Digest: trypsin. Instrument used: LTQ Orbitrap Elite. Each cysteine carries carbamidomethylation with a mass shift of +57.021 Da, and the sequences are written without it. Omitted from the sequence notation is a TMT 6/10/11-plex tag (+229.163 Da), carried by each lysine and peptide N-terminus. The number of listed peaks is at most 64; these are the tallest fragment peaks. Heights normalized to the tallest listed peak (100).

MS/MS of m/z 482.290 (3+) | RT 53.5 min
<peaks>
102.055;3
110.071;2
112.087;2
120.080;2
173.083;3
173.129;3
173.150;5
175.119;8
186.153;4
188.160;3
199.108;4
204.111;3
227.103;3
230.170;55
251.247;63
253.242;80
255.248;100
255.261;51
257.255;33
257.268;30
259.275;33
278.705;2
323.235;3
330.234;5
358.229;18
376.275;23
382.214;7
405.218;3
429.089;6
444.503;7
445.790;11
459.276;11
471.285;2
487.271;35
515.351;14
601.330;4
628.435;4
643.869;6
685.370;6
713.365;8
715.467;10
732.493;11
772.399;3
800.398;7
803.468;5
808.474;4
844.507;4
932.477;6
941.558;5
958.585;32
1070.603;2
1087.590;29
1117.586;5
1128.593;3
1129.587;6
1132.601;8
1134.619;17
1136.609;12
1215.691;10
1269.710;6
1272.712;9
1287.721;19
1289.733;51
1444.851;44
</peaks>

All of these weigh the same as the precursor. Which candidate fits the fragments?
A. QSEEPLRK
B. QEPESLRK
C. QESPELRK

B fits best.

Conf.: 99%
Peaks accounted for: whole tag = 230.170, prec = 1444.851, b2 = 487.271, y6 = 958.585, y1 = 376.275, b1 = 358.229, y2-NH3 = 515.351, y4 = 732.493, a2 = 459.276, y4-NH3 = 715.467, b4 = 713.365, b5 = 800.398, a4 = 685.370, y6-NH3 = 941.558, a1 = 330.234, y3-NH3 = 628.435, y5-NH3 = 844.507, imm. E = 102.055, y3 2+ = 323.235, a5 = 772.399, imm. R-NH3 = 112.087, y7-NH3 = 1070.603, y6-NH3 2+ = 471.285